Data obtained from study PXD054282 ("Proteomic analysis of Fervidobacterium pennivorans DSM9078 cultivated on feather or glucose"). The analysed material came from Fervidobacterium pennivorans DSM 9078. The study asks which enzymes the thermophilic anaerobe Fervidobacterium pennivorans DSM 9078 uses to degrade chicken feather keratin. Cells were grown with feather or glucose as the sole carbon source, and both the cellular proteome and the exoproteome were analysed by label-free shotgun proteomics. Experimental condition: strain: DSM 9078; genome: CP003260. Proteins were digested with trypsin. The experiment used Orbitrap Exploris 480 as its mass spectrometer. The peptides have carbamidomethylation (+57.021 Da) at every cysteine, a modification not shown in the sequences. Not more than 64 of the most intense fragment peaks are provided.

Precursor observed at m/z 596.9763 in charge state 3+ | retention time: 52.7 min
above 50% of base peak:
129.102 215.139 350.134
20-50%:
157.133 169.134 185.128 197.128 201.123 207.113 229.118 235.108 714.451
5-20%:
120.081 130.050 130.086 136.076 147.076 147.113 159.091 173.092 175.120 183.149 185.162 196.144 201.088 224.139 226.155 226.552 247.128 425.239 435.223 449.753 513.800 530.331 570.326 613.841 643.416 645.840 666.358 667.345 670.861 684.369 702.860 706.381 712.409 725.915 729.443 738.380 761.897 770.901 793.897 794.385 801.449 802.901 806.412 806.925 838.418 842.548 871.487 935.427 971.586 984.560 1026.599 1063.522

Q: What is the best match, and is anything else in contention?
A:
- LAEANGDM[+15.9949]EKAIEILR (0.99)

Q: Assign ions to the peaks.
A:
157.133,a2
185.128,b2
714.451,y6
738.380,y13^2+
770.901,y14-CH4SO^2+
175.120,y1
802.901,y14^2+
838.418,y15^2+
706.381,y13-CH4SO^2+
530.331,y4
702.860,y12^2+
645.840,y11^2+
842.548,y7
643.416,y5
670.861,y12-CH4SO^2+
971.586,y8
613.841,y11-CH4SO^2+
793.897,y14-H2O^2+
794.385,y14-NH3^2+

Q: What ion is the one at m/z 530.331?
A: The signal at m/z 530.331 is annotated y4: the last 4 residues (EILR), charge 1+.

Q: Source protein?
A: Elongation factor Ts (tsf, H9UB54), residues 26 to 41.

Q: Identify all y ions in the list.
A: y1, y4, y5, y6, y7, y8, y11, y12, y13, y14 and y15.

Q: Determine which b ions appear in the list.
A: b2.